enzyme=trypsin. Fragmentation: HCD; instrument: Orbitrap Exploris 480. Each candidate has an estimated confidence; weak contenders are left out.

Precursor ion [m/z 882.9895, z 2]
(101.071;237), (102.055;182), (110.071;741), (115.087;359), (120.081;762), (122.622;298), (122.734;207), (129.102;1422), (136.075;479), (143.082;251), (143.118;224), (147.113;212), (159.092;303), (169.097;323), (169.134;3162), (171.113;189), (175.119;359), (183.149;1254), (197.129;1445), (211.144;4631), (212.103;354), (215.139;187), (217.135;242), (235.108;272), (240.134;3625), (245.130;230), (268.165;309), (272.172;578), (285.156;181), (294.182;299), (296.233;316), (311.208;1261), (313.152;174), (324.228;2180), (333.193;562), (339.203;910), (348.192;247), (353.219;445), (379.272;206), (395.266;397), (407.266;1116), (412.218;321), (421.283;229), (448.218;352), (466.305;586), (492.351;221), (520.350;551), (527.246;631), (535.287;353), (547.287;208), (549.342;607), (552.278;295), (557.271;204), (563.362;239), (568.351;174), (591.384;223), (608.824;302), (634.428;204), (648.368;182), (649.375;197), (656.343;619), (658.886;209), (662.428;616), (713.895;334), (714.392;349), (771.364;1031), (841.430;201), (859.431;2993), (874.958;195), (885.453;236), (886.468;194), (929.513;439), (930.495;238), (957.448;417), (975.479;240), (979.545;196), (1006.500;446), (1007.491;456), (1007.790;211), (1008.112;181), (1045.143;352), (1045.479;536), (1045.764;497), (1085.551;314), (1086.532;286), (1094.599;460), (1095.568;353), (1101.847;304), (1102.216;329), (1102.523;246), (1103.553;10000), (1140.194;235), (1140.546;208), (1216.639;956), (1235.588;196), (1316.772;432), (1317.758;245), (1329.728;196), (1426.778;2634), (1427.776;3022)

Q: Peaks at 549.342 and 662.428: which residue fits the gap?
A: The difference is 113.086, which corresponds to leucine or isoleucine (L/I), residue mass 113.084.

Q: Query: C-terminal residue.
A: Lysine (K).

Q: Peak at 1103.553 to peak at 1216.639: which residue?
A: A residue mass of 113.084, that of leucine or isoleucine (L/I), matches the observed gap of 113.086.

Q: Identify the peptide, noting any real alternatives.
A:
#1 AAPVPLIPFPSQVDWK | 99%

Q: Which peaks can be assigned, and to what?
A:
imm Q 101.071
a_2 115.087
imm F 120.081
y_1-H2O 129.102
b_2 143.082
y_1 147.113
imm W 159.092
internal AP 169.097
internal PV-CO 169.134
internal PL-CO 183.149
internal PV 197.129
internal PL 211.144
internal PF-CO 217.135
b_3 240.134
internal PF 245.130
internal APV 268.165
internal PVP 294.182
a_4 311.208
internal PSQ 313.152
internal PLI 324.228
y_2 333.193
b_4 339.203
internal PVPL 407.266
internal PSQV 412.218
internal PLIP 421.283
y_3 448.218
internal PVPLI 520.350
internal PSQVD 527.246
y_4 547.287
b_6 549.342
y_9²⁺ 552.278
internal PFPSQ 557.271
internal PLIPF 568.351
y_10²⁺ 608.824
a_7 634.428
internal PFPSQV 656.343
b_7 662.428
y_12²⁺ 713.895
y_12²⁺ isotope 714.392
y_7-H2O 841.430
y_7 859.431
y_8 1006.500
y_9-H2O 1085.551
y_9-NH3 1086.532
y_9 1103.553
y_10 1216.639
b_13 1317.758
y_11 1329.728
y_12 1426.778
y_12 isotope 1427.776

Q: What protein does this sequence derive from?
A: beta-N-acetylhexosaminidase (Amuc_1924, B2UNM1), residues 36 to 51.